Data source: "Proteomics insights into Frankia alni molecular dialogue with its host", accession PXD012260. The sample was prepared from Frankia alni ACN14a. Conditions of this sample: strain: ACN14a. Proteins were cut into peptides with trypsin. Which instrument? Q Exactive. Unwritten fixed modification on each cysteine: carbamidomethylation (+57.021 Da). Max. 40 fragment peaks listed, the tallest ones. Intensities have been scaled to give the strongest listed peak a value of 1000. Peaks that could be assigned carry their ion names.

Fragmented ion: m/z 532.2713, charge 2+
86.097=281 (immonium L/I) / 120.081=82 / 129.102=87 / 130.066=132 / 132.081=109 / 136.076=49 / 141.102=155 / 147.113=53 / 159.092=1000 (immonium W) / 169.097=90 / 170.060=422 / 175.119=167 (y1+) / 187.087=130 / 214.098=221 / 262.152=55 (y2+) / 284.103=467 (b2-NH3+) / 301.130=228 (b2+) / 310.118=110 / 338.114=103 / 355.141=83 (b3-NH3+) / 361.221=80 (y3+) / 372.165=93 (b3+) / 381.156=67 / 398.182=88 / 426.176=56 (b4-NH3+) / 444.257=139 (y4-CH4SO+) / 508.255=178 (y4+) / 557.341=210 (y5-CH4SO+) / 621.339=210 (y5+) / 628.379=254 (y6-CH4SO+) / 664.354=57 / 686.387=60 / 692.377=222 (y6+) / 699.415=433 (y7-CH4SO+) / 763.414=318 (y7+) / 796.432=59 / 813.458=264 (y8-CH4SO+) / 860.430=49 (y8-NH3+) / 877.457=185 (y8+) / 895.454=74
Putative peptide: WNAAIM[Oxidation]VSR (99%)
Precursor mass error: -0.0 ppm | Share of listed intensity explained: 70% | Observed mass: 1062.528 Da | Residues whose order the peaks leave open: none